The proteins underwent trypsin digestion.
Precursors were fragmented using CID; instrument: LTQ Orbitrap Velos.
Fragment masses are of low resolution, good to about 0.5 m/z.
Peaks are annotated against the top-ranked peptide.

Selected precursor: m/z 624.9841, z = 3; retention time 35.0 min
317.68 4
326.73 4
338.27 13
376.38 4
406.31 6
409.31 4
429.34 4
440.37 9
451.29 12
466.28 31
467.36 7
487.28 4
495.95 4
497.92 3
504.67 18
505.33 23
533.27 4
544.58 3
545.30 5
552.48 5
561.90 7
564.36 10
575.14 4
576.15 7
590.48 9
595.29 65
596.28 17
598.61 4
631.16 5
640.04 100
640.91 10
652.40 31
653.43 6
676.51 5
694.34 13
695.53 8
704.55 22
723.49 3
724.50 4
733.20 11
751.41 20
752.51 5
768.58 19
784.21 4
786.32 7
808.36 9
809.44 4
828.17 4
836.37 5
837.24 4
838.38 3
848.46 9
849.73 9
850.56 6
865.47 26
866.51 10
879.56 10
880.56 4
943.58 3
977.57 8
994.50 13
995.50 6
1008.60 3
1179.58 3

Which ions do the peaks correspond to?
338.27 -> y2+, 406.31 -> b1+, 409.31 -> y3+, 440.37 -> b5++, 466.28 -> y4+, 467.36 -> y4+ iso1, 487.28 -> b2-H2O+, 497.92 -> y9++, 505.33 -> b2+, 533.27 -> b7++, 561.90 -> y10++, 590.48 -> b8++, 595.29 -> y5+, 596.28 -> y5+ iso1, 640.04 -> b9++, 652.40 -> b3+, 653.43 -> b3+ iso1, 694.34 -> y6+, 704.55 -> b10++, 723.49 -> a4+, 733.20 -> b11++, 751.41 -> b4+, 752.51 -> b4+ iso1, 768.58 -> b12++, 808.36 -> y7+, 809.44 -> y7+ iso1, 848.46 -> y8-NH3+, 865.47 -> y8+, 866.51 -> y8+ iso1, 879.56 -> b5+, 880.56 -> b5+ iso1, 994.50 -> y9+, 995.50 -> y9+ iso1, 1008.60 -> b6+, 1179.58 -> b8+

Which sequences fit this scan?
{"[iTRAQ8plex]-TVM[Oxidation]VQEGNVEGAYR": "99%"}

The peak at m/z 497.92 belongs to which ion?
At m/z 497.92 the ion is y9++, which denotes the last 9 residues (EGNVEGAYR), charge 2+.

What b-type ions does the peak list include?
b1, b2, b3, b4, b5, b6, b7, b8, b9, b10, b11 and b12.

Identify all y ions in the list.
y2, y3, y4, y5, y6, y7, y8, y9 and y10.

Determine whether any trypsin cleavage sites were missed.
Count: 0.